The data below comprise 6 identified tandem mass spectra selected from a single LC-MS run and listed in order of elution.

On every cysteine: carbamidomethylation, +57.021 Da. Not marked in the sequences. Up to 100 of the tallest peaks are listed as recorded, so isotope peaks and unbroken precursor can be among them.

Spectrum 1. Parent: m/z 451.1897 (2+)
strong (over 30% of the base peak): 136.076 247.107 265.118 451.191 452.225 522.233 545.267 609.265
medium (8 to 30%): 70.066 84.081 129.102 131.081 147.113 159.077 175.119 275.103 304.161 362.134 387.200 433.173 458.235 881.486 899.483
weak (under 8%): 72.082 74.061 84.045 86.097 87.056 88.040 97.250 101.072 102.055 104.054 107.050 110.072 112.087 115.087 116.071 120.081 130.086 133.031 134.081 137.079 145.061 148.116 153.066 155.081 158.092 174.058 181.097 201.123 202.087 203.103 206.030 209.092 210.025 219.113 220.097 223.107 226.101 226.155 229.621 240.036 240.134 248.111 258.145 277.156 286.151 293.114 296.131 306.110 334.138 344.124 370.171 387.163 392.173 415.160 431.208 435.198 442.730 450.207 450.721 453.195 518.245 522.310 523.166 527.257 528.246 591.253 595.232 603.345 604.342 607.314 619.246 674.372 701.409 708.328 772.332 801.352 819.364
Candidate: EYSAM(ox)ER
Confidence: 98%
Alternative assignments: -
Bond coverage: 5 of 6; Neutral mass: 900.365 Da; Residues the ladder does not order: A4-M5
Identified fragments: 175.119: y1, 304.161: y2, 522.233: y4, 609.265: y5, 772.332: y6, 293.114: b2, 158.092: y1-NH3, 286.151: y2-H2O, 387.200: y3-CH4SO, 458.235: y4-CH4SO, 545.267: y5-CH4SO, 591.253: y5-H2O, 296.131: y5-H2O²⁺, 708.328: y6-CH4SO, 275.103: b2-H2O, 362.134: b3-H2O, 433.173: b4-H2O, 102.055: a1, 265.118: a2, 451.191: precursor²⁺, 131.081: internal SA-CO, 159.077: internal SA, 306.110: internal SAM(ox), 84.045: imm. E-H2O, 104.054: imm. M, 112.087: imm. R-NH3, 136.076: imm. Y, 137.079: imm. Y+i

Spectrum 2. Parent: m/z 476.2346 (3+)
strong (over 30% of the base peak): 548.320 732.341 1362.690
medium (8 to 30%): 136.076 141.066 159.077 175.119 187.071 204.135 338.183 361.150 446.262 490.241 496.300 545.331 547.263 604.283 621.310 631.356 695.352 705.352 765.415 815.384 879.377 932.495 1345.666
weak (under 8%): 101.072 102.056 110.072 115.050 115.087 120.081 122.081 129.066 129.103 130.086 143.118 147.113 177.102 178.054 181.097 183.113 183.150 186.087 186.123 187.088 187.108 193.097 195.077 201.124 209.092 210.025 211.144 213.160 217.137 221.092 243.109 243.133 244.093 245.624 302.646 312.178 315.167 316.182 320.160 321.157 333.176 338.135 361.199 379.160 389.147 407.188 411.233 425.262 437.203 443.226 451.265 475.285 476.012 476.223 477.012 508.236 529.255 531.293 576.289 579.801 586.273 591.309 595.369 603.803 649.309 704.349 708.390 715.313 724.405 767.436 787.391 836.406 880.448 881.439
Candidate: RGFEGGQM(ox)PLYR
Confidence: 99%
Alternative assignments: -
Bond coverage: 9 of 11; Neutral mass: 1425.682 Da; Residues the ladder does not order: R1-F3
Identified fragments: 175.119: y1, 338.183: y2, 451.265: y3, 548.320: y4, 695.352: y5, 361.199: b3, 490.241: b4, 245.624: b4²⁺, 547.263: b5, 604.283: b6, 302.646: b6²⁺, 732.341: b7, 879.377: b8, 321.157: y2-NH3, 531.293: y4-NH3, 631.356: y5-CH4SO, 529.255: b5-H2O, 586.273: b6-H2O, 715.313: b7-NH3, 815.384: b8-CH4SO, 576.289: a6, 704.349: a7, 243.109: internal GGQ, 244.093: internal EGG, 101.072: imm. Q, 102.056: imm. E, 120.081: imm. F, 136.076: imm. Y

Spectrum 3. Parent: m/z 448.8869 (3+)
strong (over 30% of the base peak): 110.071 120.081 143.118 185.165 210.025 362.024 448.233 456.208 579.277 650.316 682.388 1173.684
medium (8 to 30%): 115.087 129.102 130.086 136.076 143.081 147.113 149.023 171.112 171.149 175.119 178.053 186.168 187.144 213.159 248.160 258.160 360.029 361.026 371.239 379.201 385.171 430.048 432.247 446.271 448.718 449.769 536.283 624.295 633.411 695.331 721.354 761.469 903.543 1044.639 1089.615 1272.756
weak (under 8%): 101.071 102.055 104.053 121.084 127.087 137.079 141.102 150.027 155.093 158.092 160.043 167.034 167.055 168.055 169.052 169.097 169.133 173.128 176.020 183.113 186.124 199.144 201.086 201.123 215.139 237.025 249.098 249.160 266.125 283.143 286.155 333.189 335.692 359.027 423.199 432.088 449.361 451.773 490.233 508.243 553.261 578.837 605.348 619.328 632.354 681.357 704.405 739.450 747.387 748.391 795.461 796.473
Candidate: APTGEPAAAAEMTK
Confidence: 99%
Alternative assignments: -
Bond coverage: 10 of 13; Neutral mass: 1343.639 Da; Residues the ladder does not order: A1-P2, T3-E5
Identified fragments: 147.113: y1, 248.160: y2, 379.201: y3, 508.243: y4, 579.277: y5, 650.316: y6, 721.354: y7, 169.097: b2, 456.208: b5, 553.261: b6, 624.295: b7, 695.331: b8, 129.102: y1-H2O, 130.086: y1-NH3, 490.233: y4-H2O, 141.102: a2, 385.171: internal PTGE, 102.055: imm. E, 104.053: imm. M

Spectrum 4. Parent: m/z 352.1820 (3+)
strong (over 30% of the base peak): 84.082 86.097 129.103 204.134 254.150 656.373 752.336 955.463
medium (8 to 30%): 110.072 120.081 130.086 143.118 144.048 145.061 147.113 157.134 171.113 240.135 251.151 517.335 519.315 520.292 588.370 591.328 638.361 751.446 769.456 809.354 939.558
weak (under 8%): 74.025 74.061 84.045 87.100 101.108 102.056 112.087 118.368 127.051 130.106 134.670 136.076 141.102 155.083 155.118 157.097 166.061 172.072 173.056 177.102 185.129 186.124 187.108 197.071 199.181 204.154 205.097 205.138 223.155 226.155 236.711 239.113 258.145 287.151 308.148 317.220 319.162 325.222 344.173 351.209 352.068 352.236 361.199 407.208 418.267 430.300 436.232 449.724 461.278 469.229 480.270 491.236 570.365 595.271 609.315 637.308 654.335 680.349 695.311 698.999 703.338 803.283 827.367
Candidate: VGFRFEDGK
Confidence: 99%
Alternative assignments: -
Bond coverage: 6 of 8; Neutral mass: 1053.524 Da; Residues the ladder does not order: F3-R4, F5-E6
Identified fragments: 147.113: y1, 74.061: y1²⁺, 204.134: y2, 319.162: y3, 595.271: y5, 449.724: y7²⁺, 955.463: y8, 157.097: b2, 130.086: y1-NH3, 186.124: y2-H2O, 187.108: y2-NH3, 469.229: y8-H2O²⁺, 129.103: a2, 361.199: internal GFR, 84.045: imm. E-H2O, 84.082: imm. K-NH3, 101.108: imm. K, 102.056: imm. E, 112.087: imm. R-NH3, 120.081: imm. F, 130.106: a2+i, 205.138: y2+i

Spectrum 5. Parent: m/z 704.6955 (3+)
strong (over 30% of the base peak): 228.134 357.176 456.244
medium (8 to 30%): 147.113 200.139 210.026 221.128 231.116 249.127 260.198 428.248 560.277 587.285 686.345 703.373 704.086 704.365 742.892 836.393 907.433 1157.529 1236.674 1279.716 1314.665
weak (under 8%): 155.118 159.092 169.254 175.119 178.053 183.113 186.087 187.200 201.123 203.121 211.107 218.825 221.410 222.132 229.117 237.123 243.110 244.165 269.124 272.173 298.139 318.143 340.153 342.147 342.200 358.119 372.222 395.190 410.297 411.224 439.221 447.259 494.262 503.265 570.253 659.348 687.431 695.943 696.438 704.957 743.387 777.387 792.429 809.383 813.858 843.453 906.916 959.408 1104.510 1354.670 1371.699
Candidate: ANGANTVIGPLNWDEKGDLK
Confidence: 90%
Alternative assignments: -
Bond coverage: 9 of 19; Neutral mass: 2111.065 Da; Residues the ladder does not order: A1-N2, A4-T6, P10-L11, N12-D18
Identified fragments: 147.113: y1, 260.198: y2, 1104.510: y9, 1314.665: y11, 1371.699: y12, 686.345: y12²⁺, 742.892: y13²⁺, 792.429: y14²⁺, 186.087: b2, 243.110: b3, 1354.670: y12-NH3, 159.092: imm. W

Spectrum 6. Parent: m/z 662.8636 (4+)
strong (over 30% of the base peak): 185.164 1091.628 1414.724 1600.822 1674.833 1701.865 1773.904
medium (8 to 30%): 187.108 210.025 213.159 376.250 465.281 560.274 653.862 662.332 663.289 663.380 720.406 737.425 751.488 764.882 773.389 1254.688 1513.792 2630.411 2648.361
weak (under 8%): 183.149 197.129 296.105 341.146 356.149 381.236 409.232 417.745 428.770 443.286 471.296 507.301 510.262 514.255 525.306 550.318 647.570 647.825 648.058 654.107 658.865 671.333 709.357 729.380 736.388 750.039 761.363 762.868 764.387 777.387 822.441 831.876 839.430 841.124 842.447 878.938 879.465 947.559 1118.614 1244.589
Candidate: QLERPLPLTSVCYPQDLPRPLR
Confidence: 90%
Alternative assignments: -
Bond coverage: 9 of 21; Neutral mass: 2647.425 Da; Residues the ladder does not order: Q1-L6, P14-D16, L17-R22
Identified fragments: 751.488: y6, 376.250: y6²⁺, 1091.628: y9, 1254.688: y10, 1414.724: y11, 1513.792: y12, 1600.822: y13, 1701.865: y14, 737.425: b6, 417.745: b7²⁺, 947.559: b8, 510.262: b4-NH3, 720.406: b6-NH3, 409.232: b7-NH3²⁺, 465.281: b8-H2O²⁺, 1118.614: b10-NH3, 187.108: internal SV, 341.146: internal PQD

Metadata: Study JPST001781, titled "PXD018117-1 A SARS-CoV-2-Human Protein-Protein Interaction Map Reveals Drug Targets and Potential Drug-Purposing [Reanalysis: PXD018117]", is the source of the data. Tagged SARS-CoV-2 proteins expressed in human cells, affinity purified with interacting host proteins, digested and analysed by LC-MS/MS on a Q Exactive Plus; results processed with MaxQuant. Proteolysis was carried out with trypsin. The experiment used Q Exactive Plus as its mass spectrometer.